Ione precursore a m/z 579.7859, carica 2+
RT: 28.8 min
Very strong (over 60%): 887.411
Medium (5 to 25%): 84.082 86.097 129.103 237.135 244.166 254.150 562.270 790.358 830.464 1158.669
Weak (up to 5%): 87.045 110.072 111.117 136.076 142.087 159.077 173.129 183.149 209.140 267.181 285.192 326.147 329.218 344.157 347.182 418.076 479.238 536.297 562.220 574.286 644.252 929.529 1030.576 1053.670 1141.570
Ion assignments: 84.082 is immonium K-NH3 | 86.097 is immonium L/I | 129.103 is y1-H2O | 159.077 is b2 | 244.166 is y2 | 254.150 is b3-H2O | 574.286 is y5 | 644.252 is int. PSESNE | 790.358 is y7 | 887.411 is y8
ID: ASLPSESNEPK
Estimated confidence: very high
Mods: none
Elemental formula: C48H79N13O20
Monoisotopic mass: 1157.5564 Da
Mass error: +0.7 ppm
Share of listed intensity explained: 69%
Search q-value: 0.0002
Protein match: SEC23-interacting protein (SEC23IP, Q9Y6Y8)
Species: Homo sapiens
Order not shown by the fragments: A1-S2, S5-E6, S7-E9, P10-K11
Further peaks fit a co-eluting peptide: KTVPVEAVTSK (2+, m/z 579.84): 329.218 is b3 | 830.464 is y8 | 929.529 is y9 | 1030.576 is y10

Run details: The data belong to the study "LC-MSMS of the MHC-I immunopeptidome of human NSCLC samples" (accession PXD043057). The sample was obtained from Homo sapiens. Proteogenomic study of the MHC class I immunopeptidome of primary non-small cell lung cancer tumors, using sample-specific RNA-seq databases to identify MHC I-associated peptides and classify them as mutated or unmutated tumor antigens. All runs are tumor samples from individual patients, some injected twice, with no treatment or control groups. Experimental condition: material: lung tumor tissue; clinical group: non-small cell lung carcinoma; extract: MHC class I immunoprecipitation (W6/32), eluted peptides. Undigested sample; no protease applied. Instrument: orbitrap.